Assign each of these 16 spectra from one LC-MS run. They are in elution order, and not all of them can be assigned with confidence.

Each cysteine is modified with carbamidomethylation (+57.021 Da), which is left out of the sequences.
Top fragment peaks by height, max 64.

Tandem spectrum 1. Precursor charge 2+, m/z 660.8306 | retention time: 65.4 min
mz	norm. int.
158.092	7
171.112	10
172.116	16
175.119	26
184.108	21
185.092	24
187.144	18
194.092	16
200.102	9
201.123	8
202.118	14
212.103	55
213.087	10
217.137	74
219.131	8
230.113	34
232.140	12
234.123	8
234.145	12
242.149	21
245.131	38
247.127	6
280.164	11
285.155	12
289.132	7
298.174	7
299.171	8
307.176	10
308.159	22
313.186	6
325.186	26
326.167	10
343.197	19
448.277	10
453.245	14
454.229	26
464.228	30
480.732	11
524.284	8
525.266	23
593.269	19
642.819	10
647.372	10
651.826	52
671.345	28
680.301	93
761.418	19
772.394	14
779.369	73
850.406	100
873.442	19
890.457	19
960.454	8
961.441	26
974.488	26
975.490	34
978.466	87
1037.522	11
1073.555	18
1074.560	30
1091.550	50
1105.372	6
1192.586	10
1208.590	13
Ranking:
- QTIQAVSESAMR	very strong
Intensity explained: 60%; From protein: Protein HflK (SPO1329, Q5LTT3); Protein positions: 194-205
Interpreted peaks:
158.092  y1-NH3
171.112  internal AV
175.119  y1
200.102  internal QA
202.118  a2
212.103  b2-H2O
213.087  b2-NH3
230.113  b2
242.149  internal IQ
289.132  y2-NH3
299.171  internal QAV
313.186  internal IQA
325.186  b3-H2O
326.167  b3-NH3
343.197  b3
453.245  b4-H2O
454.229  b4-NH3
464.228  y4
480.732  y9-H2O 2+
524.284  b5-H2O
525.266  b5-NH3
593.269  y5
651.826  prec-H2O 2+
680.301  y6
779.369  y7
850.406  y8
960.454  y9-H2O
961.441  y9-NH3
978.466  y9
1091.550  y10
1192.586  y11
Probable second peptide in the scan: MIVTTTPNVEGR, 2+, precursor 659.34. Ions: y2 232.140, b2 245.131, y6 671.345, y7 772.394, y8 873.442, y9 974.488, y10 1073.555

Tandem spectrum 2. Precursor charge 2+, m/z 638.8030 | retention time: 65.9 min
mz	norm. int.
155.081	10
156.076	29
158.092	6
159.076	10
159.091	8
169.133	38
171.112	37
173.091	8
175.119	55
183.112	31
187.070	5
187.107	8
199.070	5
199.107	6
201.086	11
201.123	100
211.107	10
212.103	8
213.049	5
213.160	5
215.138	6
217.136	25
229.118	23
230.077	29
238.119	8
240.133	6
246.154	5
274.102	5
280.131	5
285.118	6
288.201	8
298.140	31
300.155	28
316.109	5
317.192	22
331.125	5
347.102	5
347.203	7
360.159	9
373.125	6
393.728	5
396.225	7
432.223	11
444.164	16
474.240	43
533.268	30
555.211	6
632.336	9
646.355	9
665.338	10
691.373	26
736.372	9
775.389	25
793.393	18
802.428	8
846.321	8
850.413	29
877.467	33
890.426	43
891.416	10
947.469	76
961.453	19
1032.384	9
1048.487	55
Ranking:
- EVSADELTDAAR	very strong
Intensity explained: 39%; From protein: 6-aminohexanoate-cyclic-dimer hydrolase (nylA, Q5LQG3); Protein positions: 22-33
Interpreted peaks:
158.092  y1-NH3
175.119  y1
201.123  a2
211.107  b2-H2O
229.118  b2
246.154  y2
274.102  internal SAD
298.140  b3-H2O
317.192  y3
432.223  y4
533.268  y5
646.355  y6
775.389  y7
890.426  y8
961.453  y9
1048.487  y10

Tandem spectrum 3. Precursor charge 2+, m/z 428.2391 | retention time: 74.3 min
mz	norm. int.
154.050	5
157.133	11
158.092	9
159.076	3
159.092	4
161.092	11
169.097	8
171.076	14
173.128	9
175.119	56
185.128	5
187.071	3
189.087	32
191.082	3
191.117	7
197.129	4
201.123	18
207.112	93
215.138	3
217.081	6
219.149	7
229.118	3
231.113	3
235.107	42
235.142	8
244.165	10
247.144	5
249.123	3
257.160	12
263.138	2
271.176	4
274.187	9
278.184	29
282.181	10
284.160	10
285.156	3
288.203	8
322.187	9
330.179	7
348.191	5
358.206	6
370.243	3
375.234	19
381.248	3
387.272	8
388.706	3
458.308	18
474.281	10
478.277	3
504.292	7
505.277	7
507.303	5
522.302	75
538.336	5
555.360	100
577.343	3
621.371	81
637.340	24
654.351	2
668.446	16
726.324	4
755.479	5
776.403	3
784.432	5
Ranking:
- AYVFTVR	very strong
Intensity explained: 54%; From protein: tRNA pseudouridine synthase B (truB, Q5LLT4); Protein positions: 74-80
Interpreted peaks:
158.092  y1-NH3
173.128  internal TV-CO
175.119  y1
201.123  internal TV
207.112  a2
219.149  internal VF-CO
231.113  internal FT-H2O
235.107  b2
235.142  internal YV-CO
247.144  internal VF
249.123  internal FT
257.160  y2-NH3
263.138  internal YV
274.187  y2
330.179  internal VFT-H2O
348.191  internal VFT
358.206  y3-NH3
375.234  y3
504.292  y4-H2O
505.277  y4-NH3
522.302  y4
621.371  y5
784.432  y6
Probable second peptide in the scan: TSLPALVR, 2+, precursor 428.77. Ions: b2 189.087, y3 387.272, y4 458.308, y5 555.360, y6 668.446, y7 755.479

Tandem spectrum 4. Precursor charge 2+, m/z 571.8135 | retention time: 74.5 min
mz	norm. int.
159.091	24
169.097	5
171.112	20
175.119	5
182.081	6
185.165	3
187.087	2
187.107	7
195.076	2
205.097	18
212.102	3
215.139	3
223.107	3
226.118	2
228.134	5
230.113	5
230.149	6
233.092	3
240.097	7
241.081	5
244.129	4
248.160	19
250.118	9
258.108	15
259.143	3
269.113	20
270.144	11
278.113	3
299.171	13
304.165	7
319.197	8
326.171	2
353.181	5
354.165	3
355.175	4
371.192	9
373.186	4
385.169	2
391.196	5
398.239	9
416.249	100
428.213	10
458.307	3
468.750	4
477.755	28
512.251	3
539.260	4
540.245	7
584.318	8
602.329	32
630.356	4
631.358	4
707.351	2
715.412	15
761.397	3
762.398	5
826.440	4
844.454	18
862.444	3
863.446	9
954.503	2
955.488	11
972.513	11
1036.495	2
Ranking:
- AVQEIWPATK	very strong
Intensity explained: 69%; From protein: Threonine--tRNA ligase (thrS, Q5LTX8); Protein positions: 85-94
Interpreted peaks:
159.091  imm W
169.097  internal PA
171.112  b2
228.134  internal VQ
230.113  internal QE-CO
230.149  y2-H2O
240.097  internal QE-H2O
248.160  y2
258.108  internal QE
270.144  internal PAT
299.171  b3
319.197  y3
353.181  internal QEI-H2O
355.175  internal WPA
371.192  internal QEI
398.239  y4-H2O
416.249  y4
428.213  b4
477.755  y8-H2O 2+
584.318  y5-H2O
602.329  y5
715.412  y6
826.440  y7-H2O
844.454  y7
954.503  y8-H2O
955.488  y8-NH3
972.513  y8
Probable second peptide in the scan: NYTMGDVIAR, 2+, precursor 570.28. Ions: y1 175.119, b2 278.113, y4 458.307, y6 630.356, y7 761.397, y8 862.444

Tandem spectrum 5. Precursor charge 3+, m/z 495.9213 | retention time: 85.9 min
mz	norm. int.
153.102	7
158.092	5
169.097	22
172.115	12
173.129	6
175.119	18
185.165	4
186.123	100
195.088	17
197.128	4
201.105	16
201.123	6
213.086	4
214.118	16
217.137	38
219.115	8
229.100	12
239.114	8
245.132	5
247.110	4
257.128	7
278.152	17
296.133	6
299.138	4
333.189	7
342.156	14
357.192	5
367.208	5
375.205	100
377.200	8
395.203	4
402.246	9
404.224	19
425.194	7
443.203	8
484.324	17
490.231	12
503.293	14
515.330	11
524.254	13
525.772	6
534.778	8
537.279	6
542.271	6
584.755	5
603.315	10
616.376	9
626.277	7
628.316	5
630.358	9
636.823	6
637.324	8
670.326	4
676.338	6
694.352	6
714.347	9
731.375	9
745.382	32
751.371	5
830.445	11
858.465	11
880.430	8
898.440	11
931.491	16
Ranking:
- NVFGHTVQLDPMK	very strong
Intensity explained: 55%; From protein: Lipoprotein (SPO1906, Q5LS63); Protein positions: 107-119
Interpreted peaks:
173.129  internal TV-CO
186.123  a2
195.088  internal GH
201.105  internal PM-CO
201.123  internal TV
213.086  internal DP
214.118  b2
229.100  internal PM
239.114  internal HT
278.152  y2
296.133  internal GHT
333.189  a3
342.156  internal FGH
357.192  y3-H2O
375.205  y3
395.203  internal GHTV
443.203  internal FGHT
490.231  y4
525.772  y9-H2O 2+
534.778  y9 2+
603.315  y5
636.823  y11 2+
637.324  y11 2+ 13C
670.326  b12 2+
714.347  y6-NH3
731.375  y6
830.445  y7
931.491  y8

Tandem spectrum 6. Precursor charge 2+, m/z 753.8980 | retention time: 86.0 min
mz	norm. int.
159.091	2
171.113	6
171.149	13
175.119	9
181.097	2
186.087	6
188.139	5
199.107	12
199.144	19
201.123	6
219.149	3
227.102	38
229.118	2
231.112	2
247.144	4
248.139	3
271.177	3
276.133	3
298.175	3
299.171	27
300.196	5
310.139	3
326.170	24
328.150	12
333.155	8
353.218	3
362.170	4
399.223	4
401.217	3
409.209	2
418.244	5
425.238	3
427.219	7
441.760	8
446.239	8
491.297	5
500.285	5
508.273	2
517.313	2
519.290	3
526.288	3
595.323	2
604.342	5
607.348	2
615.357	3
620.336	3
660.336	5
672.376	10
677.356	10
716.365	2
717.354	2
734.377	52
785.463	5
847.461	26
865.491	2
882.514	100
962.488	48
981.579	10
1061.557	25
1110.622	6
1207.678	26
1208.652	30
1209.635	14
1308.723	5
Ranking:
- LGQFVDIGGTSGTVR	very strong
Intensity explained: 36%; From protein: Small-conductance mechanosensitive channel (SPO3496, Q5LMR6); Protein positions: 120-134
Interpreted peaks:
171.113  b2
175.119  y1
271.177  a3
299.171  b3
333.155  internal GQF
362.170  internal FVD
418.244  a4
446.239  b4
519.290  y5
620.336  y6
660.336  b6
677.356  y7
716.365  y8-H2O
717.354  y8-NH3
734.377  y8
847.461  y9
962.488  y10
1061.557  y11
Probable second peptide in the scan: VVTPEVPLGGAQAIR, 2+, precursor 753.93. Ions: b2 199.144, b5 526.288, y6 615.357, y7 672.376, y8 785.463, y9 882.514, y10 981.579, y11 1110.622, y12 1207.678, y13 1308.723

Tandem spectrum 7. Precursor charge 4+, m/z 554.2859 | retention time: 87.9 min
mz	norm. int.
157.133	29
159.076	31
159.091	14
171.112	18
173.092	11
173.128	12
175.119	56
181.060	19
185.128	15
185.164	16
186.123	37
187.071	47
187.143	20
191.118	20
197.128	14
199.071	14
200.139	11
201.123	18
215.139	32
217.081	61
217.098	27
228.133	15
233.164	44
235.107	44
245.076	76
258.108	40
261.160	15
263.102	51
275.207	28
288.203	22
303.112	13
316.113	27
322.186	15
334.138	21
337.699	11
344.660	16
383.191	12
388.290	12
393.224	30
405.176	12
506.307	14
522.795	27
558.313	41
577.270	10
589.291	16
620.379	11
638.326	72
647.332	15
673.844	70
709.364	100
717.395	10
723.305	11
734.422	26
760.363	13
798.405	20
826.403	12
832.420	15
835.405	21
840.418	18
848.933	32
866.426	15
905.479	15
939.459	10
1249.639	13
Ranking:
- FDAAITSMKEDGTLNTMIKK	very strong
Intensity explained: 19%; From protein: His/Glu/Gln/Arg/opine family ABC transporter, periplasmic His/Glu/Gln/Arg/opine family-binding protein (SPO1306, Q5LTV6); Protein positions: 241-260
Interpreted peaks:
235.107  a2
263.102  b2
275.207  y2
334.138  b3
388.290  y3
405.176  b4
620.379  y5
717.395  y6-NH3
734.422  y6
798.405  y14 2+
840.418  y15-NH3 2+
848.933  y15 2+
905.479  y16 2+
1249.639  y11

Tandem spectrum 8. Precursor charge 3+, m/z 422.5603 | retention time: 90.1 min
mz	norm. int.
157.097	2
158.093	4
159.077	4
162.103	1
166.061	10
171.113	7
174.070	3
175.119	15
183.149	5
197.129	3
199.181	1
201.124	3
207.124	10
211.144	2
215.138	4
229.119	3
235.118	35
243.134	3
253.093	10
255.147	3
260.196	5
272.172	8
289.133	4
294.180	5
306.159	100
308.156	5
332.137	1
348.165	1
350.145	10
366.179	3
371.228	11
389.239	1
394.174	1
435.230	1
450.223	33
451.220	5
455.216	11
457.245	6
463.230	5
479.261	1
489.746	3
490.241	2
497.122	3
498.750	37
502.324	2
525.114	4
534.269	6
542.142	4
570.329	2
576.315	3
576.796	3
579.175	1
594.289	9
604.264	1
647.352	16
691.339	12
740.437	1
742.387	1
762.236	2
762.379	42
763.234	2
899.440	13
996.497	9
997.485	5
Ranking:
- LGVPHDLIDMR	very strong
Intensity explained: 74%; From protein: 7-cyano-7-deazaguanine synthase (queC, Q5LM13); Protein positions: 52-62
Interpreted peaks:
157.097  internal GV
158.093  y1-NH3
171.113  b2
175.119  y1
197.129  internal VP
201.124  internal DL-CO
207.124  internal PH-CO
229.119  internal DL
235.118  internal PH
253.093  internal HD
289.133  y2-NH3
306.159  y2
350.145  internal PHD
366.179  internal HDL
450.223  y7 2+
463.230  internal PHDL
479.261  internal HDLI
489.746  y8-H2O 2+
490.241  y8-NH3 2+
498.750  y8 2+
534.269  y4
576.315  internal PHDLI
576.796  y10 2+
647.352  y5
691.339  internal PHDLID
762.379  y6
899.440  y7
996.497  y8

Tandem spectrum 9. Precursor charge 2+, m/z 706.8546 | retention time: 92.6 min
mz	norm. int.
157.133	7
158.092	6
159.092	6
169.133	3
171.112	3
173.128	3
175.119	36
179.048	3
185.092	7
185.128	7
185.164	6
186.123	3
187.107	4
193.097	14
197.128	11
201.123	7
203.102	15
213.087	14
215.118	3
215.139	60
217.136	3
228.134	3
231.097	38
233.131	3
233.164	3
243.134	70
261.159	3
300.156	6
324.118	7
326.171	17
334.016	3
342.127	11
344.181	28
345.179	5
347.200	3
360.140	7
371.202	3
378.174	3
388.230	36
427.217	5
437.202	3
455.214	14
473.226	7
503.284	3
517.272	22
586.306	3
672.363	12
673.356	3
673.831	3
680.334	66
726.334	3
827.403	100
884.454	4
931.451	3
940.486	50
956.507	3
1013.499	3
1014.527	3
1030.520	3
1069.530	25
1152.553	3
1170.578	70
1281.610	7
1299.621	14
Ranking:
- IETELFYEGGVR	weak
- LETELFYEGGVR	weak
These differ only by I and L, which have the same mass.
Interpreted peaks under the best match:
158.092  y1-NH3
175.119  y1
203.102  internal ET-CO
213.087  internal ET-H2O
215.139  a2
231.097  internal ET
233.164  internal LF-CO
243.134  b2
261.159  internal LF
326.171  b3-H2O
342.127  internal ETE-H2O
344.181  b3
360.140  internal ETE
371.202  y4-NH3
388.230  y4
455.214  b4-H2O
473.226  b4
517.272  y5
586.306  b5
680.334  y6
827.403  y7
940.486  y8
1069.530  y9
1170.578  y10
1281.610  y11-H2O
1299.621  y11

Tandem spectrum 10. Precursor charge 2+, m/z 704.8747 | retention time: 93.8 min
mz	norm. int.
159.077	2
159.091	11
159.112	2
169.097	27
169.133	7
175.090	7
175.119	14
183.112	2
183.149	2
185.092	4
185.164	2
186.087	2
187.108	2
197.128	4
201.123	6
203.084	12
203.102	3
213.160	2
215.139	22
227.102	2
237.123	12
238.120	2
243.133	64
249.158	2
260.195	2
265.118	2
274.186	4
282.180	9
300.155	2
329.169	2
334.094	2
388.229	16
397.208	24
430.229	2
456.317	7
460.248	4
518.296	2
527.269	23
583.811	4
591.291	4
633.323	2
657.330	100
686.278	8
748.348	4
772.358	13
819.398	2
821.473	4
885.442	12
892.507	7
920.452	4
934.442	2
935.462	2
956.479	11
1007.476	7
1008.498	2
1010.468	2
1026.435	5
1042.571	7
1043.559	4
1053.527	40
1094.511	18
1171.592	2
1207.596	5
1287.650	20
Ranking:
- IEIPALDPGDAAAR	very strong
Intensity explained: 63%; From protein: Catalase (SPO2184, Q5LRE6); Protein positions: 290-303
Interpreted peaks:
169.097  internal PA
175.119  y1
215.139  a2
243.133  b2
282.180  internal IPA
300.155  internal ALD
329.169  y7 2+
388.229  y4
397.208  internal PALD
527.269  y11 2+
583.811  y12 2+
657.330  y7
772.358  y8
885.442  y9
956.479  y10
1053.527  y11
Probable second peptide in the scan: AMLSSTDLMGEVR, 2+, precursor 705.34. Ions: b2 203.084, y2 274.186, y4 460.248, y5 591.291, y7 819.398, y8 920.452, y9 1007.476, y10 1094.511, y11 1207.596

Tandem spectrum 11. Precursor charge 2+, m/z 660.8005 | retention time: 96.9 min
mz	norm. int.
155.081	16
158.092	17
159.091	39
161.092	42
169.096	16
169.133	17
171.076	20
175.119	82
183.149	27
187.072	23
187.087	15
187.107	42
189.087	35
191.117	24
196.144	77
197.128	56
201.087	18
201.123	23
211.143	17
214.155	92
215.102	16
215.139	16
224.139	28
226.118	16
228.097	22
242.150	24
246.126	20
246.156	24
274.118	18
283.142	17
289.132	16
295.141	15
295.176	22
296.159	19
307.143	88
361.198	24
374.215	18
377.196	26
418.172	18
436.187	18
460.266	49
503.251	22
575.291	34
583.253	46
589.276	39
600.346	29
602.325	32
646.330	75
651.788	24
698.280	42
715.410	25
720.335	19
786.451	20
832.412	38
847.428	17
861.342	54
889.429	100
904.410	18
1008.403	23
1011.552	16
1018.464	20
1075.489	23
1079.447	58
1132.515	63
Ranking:
- TSGGEGWADVWR	very strong
Intensity explained: 36%; From protein: site-specific DNA-methyltransferase (adenine-specific) (SPO1926, Q5LS45); Protein positions: 56-67
Interpreted peaks:
158.092  y1-NH3
159.091  imm W
161.092  a2
171.076  b2-H2O
175.119  y1
189.087  b2
228.097  b3-H2O
361.198  y2
460.266  y3
575.291  y4
646.330  y5
832.412  y6
861.342  b9
889.429  y7
1018.464  y8
1075.489  y9
1132.515  y10
Probable second peptide in the scan: QIAFYDFECK, 2+, precursor 660.80. Ions: b2 242.150, y2 307.143, y3 436.187, y4 583.253, y5 698.280, y8 1079.447

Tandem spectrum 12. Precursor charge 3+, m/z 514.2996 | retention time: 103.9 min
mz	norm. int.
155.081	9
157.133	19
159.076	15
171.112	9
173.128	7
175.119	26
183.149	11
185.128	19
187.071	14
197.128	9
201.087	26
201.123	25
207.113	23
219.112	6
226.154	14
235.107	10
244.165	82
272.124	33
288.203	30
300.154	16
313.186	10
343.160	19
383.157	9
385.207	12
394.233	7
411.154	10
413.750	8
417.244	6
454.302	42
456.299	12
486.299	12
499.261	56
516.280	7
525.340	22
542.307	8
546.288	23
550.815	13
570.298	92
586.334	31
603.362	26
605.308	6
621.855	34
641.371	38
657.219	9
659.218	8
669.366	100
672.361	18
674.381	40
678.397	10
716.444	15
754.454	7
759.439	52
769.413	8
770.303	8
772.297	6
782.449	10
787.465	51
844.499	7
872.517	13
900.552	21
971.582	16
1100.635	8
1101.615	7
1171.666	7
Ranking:
- NRLDAVISFAPLPK	very strong
Intensity explained: 42%; From protein: ATP-dependent Clp protease, ATP-binding subunit ClpA (clpA, Q5LNN4); Protein positions: 654-667
Interpreted peaks:
226.154  y2-H2O
244.165  y2
454.302  y4
486.299  y9 2+
499.261  b4
525.340  y5
570.298  b5
641.371  a6
669.366  b6
754.454  a7
759.439  y7
782.449  b7
872.517  y8
971.582  y9
Probable second peptide in the scan: ADIAAEAILKEELR, 3+, precursor 514.62. Ions: y1 175.119, b2 187.071, y2 288.203, b3 300.154, y3 417.244, y4 546.288, y5 674.381, y6 787.465, y7 900.552, y9 1100.635, y10 1171.666

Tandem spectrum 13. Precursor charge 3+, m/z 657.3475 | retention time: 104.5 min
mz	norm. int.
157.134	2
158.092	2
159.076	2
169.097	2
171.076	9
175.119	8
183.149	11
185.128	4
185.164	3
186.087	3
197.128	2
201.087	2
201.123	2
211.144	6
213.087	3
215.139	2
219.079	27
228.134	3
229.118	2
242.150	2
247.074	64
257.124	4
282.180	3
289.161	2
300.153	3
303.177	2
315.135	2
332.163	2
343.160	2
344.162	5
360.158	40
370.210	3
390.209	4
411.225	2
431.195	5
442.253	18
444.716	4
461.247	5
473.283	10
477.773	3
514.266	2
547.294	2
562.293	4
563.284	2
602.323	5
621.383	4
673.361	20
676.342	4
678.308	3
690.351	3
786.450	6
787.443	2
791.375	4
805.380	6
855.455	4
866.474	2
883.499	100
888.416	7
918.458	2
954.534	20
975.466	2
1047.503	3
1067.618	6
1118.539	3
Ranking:
- AGQIAAVGALAEIDQTAGTGR	strong
Intensity explained: 10%; From protein: Acetyltransferase, GNAT family (SPOA0139, Q5LL88); Protein positions: 64-84
Interpreted peaks:
158.092  y1-NH3
175.119  y1
257.124  b3
370.210  b4
390.209  y4
461.247  y5
562.293  y6
690.351  y7
805.380  y8
918.458  y9
1047.503  y10
1118.539  y11
Probable second peptide in the scan: DMLAPIAEGLGAR, 2+, precursor 657.35. Ions: b2 247.074, y3 303.177, b3 360.158, b4 431.195, y5 473.283, y6 602.323, y7 673.361, y8 786.450, y9 883.499, y10 954.534, y11 1067.618

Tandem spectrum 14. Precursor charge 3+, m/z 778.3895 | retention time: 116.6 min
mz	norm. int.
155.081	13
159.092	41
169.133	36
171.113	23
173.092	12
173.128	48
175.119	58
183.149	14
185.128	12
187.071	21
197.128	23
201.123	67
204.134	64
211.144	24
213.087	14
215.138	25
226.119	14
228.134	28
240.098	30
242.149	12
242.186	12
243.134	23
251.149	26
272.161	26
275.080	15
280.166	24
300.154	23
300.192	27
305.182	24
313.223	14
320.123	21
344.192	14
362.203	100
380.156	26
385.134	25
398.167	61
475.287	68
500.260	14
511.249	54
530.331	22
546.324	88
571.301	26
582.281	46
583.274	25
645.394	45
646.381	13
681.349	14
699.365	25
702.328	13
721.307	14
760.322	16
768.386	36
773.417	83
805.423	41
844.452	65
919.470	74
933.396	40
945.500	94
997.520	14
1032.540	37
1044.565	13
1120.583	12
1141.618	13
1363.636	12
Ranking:
- EQTGLAVSIADESLNCVALGTGK	very strong
Intensity explained: 52%; From protein: Cell shape-determining protein MreB (mreB, Q5LWC2); Protein positions: 310-332
Interpreted peaks:
171.113  internal GL
173.092  y4-NH3 2+
173.128  internal SI-CO
185.128  internal LA
187.071  internal AD
201.123  internal SI
204.134  y2
228.134  internal LN
240.098  b2-H2O
242.149  internal GLA
272.161  internal TGL
275.080  internal NC
300.154  internal IAD
300.192  internal VSI
305.182  y3
344.192  y4-H2O
362.203  y4
398.167  b4-H2O
475.287  y5
511.249  b5-H2O
546.324  y6
583.274  b6-NH3
645.394  y7
699.365  b7
768.386  b8-H2O
805.423  y8
919.470  y9
Probable second peptide in the scan: IKAPLIIEAANGPVTAGADEILR, 3+, precursor 778.11. Ions: y1 175.119, b2 242.186, b3 313.223, y4 530.331, y7 773.417, y8 844.452, y9 945.500, y10 1044.565, y11 1141.618

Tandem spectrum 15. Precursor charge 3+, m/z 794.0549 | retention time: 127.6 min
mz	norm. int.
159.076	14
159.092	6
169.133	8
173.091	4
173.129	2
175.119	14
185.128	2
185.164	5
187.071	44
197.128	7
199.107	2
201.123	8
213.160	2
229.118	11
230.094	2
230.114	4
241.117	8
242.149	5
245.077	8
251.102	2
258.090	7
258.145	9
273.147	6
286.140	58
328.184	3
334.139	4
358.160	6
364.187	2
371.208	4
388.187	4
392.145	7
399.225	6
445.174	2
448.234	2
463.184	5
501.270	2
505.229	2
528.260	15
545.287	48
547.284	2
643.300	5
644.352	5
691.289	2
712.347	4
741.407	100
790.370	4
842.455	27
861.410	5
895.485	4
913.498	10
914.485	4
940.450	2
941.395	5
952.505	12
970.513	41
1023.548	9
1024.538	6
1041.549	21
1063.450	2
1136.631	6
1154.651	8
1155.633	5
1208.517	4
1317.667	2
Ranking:
- DAVIDEFADSYLAGATPVPCIR	very strong
Intensity explained: 91%; From protein: tRNA-specific 2-thiouridylase MnmA (mnmA, Q5LST9); Protein positions: 92-113
Interpreted peaks:
159.076  a2
169.133  internal PV-CO
173.091  internal AT
175.119  y1
185.128  internal LA
185.164  internal VI-CO
187.071  b2
197.128  internal PV
199.107  internal TP
201.123  internal ID-CO
213.160  internal VI
229.118  internal ID
230.094  internal PC-CO
230.114  internal GAT
242.149  internal LAG
245.077  internal DE
251.102  internal SY
258.090  internal PC
258.145  a3
273.147  y4 2+
286.140  b3
328.184  internal VID
334.139  internal FAD
358.160  internal IDE
364.187  internal SYL
371.208  y6 2+
392.145  internal DEF
399.225  b4
448.234  y3
463.184  internal DEFA
505.229  internal IDEF
528.260  y4-NH3
545.287  y4
643.300  b6
644.352  y5
741.407  y6
790.370  b7
842.455  y7
861.410  b8
895.485  y8-H2O
913.498  y8
952.505  y9-H2O
970.513  y9
1023.548  y10-H2O
1024.538  y10-NH3
1041.549  y10
1063.450  b10
1136.631  y11-H2O
1208.517  b11-H2O

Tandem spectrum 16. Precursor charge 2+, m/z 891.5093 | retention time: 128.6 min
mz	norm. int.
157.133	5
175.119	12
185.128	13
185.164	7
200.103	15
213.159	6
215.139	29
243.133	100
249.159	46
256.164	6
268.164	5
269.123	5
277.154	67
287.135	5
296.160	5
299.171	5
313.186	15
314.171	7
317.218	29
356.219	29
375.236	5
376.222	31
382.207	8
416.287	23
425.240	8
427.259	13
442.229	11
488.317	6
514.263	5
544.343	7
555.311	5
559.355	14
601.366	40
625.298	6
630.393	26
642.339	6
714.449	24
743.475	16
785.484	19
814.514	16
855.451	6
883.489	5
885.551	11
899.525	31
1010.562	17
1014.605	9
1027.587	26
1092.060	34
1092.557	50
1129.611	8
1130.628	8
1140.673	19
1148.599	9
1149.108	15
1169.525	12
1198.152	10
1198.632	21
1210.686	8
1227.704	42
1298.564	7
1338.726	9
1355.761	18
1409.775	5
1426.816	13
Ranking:
- IEIAQSLQNALGQVGIK	very strong
Intensity explained: 55%; From protein: Peptide/opine/nickel uptake family ABC transporter, periplasmic substrate-binding protein (SPO1543, Q5LT71); Protein positions: 382-398
Interpreted peaks:
157.133  internal IA-CO
185.128  internal IA
200.103  internal AQ
215.139  a2
243.133  b2
269.123  internal AQS-H2O
287.135  internal AQS
296.160  internal EIA-H2O
299.171  internal NAL
313.186  internal IAQ
314.171  internal EIA
317.218  y3
356.219  b3
416.287  y4
427.259  b4
442.229  internal EIAQ
544.343  y5
555.311  b5
601.366  y6
642.339  b6
714.449  y7
785.484  y8
883.489  b8
899.525  y9
1010.562  y10-NH3
1027.587  y10
1140.673  y11
1210.686  y12-NH3
1227.704  y12
1338.726  y13-NH3
1355.761  y13
1409.775  y14-NH3
1426.816  y14
Probable second peptide in the scan: YLVLPMRPEGSEGLDEAALAALVTR, 3+, precursor 891.14. Ions: y1 175.119, b2 277.154, y3 375.236, b3 376.222, y4 488.317, y5 559.355, y6 630.393, y7 743.475, y8 814.514, y9 885.551

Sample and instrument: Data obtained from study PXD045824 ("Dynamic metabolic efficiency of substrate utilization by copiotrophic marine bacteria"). The study covers Alteromonas macleodii and Ruegeria pomeroyi DSS-3. The sample: strain: DSS-3; material: cells; medium: acetate. Proteins were cut into peptides with trypsin. Tandem mass spectra were obtained on Orbitrap Fusion.